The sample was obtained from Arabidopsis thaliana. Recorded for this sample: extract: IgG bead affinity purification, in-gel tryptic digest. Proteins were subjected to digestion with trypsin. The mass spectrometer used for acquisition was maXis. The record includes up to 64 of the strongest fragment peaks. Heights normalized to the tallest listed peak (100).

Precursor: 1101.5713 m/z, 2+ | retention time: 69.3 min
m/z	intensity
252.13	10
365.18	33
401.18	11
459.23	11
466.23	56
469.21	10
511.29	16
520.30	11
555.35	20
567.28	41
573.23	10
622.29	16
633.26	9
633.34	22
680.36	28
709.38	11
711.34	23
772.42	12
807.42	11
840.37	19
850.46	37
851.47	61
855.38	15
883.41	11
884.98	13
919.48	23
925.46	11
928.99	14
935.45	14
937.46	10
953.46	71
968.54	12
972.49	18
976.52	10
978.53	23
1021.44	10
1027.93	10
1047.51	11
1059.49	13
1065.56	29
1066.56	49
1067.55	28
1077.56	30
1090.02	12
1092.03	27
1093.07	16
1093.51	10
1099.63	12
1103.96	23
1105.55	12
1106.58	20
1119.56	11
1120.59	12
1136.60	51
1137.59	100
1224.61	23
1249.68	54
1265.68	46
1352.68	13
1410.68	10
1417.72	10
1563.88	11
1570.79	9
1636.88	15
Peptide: LFESYAEILASQGLLTTAM[Oxidation]K, very strong, 99%
Formula: C99H160N22O32S; Backbone bonds with an ion: 11 of 19
Peak annotations:
252.13	10	n/a
365.18	33	y3
401.18	11	n/a
459.23	11	b4-H2O
466.23	56	y4
469.21	10	n/a
511.29	16	n/a
520.30	11	n/a
555.35	20	n/a
567.28	41	y5
573.23	10	n/a
622.29	16	b5-H2O
633.26	9	n/a
633.34	22	n/a
680.36	28	y6
709.38	11	n/a
711.34	23	b6
772.42	12	n/a
807.42	11	n/a
840.37	19	b7
850.46	37	y8
851.47	61	n/a
855.38	15	n/a
883.41	11	n/a
884.98	13	n/a
919.48	23	n/a
925.46	11	a8
928.99	14	n/a
935.45	14	b8-H2O
937.46	10	n/a
953.46	71	b8
968.54	12	n/a
972.49	18	n/a
976.52	10	n/a
978.53	23	y9
1021.44	10	n/a
1027.93	10	n/a
1047.51	11	n/a
1059.49	13	n/a
1065.56	29	y10
1066.56	49	b9
1067.55	28	n/a
1077.56	30	n/a
1090.02	12	n/a
1092.03	27	n/a
1093.07	16	prec-NH3 2+
1093.51	10	n/a
1099.63	12	n/a
1103.96	23	n/a
1105.55	12	n/a
1106.58	20	n/a
1119.56	11	b10-H2O
1120.59	12	n/a
1136.60	51	y11
1137.59	100	b10
1224.61	23	b11
1249.68	54	y12
1265.68	46	n/a
1352.68	13	b12
1410.68	10	n/a
1417.72	10	n/a
1563.88	11	n/a
1570.79	9	n/a
1636.88	15	n/a